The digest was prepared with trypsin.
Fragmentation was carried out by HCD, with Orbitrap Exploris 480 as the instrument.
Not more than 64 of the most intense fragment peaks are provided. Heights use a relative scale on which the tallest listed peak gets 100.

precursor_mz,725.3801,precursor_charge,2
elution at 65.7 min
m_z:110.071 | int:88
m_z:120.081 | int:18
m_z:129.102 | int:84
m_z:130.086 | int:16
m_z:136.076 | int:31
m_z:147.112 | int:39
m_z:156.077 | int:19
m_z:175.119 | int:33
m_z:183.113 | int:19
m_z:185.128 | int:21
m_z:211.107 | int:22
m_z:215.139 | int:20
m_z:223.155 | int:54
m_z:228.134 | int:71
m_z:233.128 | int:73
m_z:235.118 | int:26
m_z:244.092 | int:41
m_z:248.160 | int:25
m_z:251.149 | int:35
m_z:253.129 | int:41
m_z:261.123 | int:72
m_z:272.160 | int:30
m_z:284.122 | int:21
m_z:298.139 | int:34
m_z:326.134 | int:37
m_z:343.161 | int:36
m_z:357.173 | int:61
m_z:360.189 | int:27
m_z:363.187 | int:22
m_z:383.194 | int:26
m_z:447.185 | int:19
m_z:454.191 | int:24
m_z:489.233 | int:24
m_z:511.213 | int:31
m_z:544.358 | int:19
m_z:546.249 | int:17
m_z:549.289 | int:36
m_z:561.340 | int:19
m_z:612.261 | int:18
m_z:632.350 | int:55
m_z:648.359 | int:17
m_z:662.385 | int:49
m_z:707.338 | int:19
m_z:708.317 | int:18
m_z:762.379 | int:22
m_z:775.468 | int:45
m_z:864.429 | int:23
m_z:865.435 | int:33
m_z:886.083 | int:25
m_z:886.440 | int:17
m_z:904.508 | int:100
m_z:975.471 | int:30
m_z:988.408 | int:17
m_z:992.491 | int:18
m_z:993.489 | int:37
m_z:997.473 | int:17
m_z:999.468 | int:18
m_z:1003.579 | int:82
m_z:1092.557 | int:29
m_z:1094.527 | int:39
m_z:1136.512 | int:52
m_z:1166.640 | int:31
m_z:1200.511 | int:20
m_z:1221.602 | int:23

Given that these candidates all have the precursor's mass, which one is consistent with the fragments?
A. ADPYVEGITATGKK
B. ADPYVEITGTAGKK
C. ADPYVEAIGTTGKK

B; ADPYVEITGTAGKK. The b and y ion matches total 9 for A, 11 for B and 9 for C.

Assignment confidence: secure
Peaks accounted for: 147.112 is y1+, 561.340 is y6+, 662.385 is y7+, 775.468 is y8+, 904.508 is y9+, 1003.579 is y10+, 1166.640 is y11+, 632.350 is y12++, 284.122 is b3+, 447.185 is b4+, 546.249 is b5+, 129.102 is y1-H2O+, 130.086 is y1-NH3+, 272.160 is internal ITG, 360.189 is internal PYV, 489.233 is internal PYVE, 136.076 is immonium Y
Apparently also in the isolation window: INEVQTDVSVDTK (2+), giving 228.134 is b2+, 248.160 is y2+, 357.173 is b3+, 363.187 is y3+, 549.289 is y5+, 648.359 is y6+, 864.429 is y8+, 992.491 is y9+